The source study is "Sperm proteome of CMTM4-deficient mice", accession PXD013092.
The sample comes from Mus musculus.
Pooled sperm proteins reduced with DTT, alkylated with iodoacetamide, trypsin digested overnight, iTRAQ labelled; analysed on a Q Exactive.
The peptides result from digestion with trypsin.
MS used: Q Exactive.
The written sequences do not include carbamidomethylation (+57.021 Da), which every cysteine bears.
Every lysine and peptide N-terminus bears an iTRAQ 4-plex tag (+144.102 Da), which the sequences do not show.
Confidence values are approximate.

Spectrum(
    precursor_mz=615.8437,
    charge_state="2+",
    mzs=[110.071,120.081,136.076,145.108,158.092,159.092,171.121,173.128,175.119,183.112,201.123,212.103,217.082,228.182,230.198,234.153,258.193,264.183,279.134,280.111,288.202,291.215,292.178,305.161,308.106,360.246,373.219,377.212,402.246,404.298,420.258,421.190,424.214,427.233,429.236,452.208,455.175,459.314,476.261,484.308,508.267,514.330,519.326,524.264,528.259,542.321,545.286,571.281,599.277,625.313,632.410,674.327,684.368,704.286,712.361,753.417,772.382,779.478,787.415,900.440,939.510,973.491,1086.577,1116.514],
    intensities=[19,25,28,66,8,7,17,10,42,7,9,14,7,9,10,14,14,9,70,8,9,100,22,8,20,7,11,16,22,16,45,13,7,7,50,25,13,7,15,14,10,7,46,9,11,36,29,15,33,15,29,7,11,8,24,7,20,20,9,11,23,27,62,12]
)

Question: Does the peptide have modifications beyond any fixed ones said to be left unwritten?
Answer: No, none to report.

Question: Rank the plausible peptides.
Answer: FCFLVEK
Confidence in the match: very strong, 99%

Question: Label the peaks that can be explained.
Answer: immonium F = 120.081, whole tag = 145.108, a1 = 264.183, y1 = 291.215, b1 = 292.178, y2-18 = 402.246, y2 = 420.258, internal CFL = 421.190, a2 = 424.214, b2 = 452.208, y3 = 519.326, a3 = 571.281, b3 = 599.277, y4 = 632.410, a4 = 684.368, b4 = 712.361, y5 = 779.478, y6 = 939.510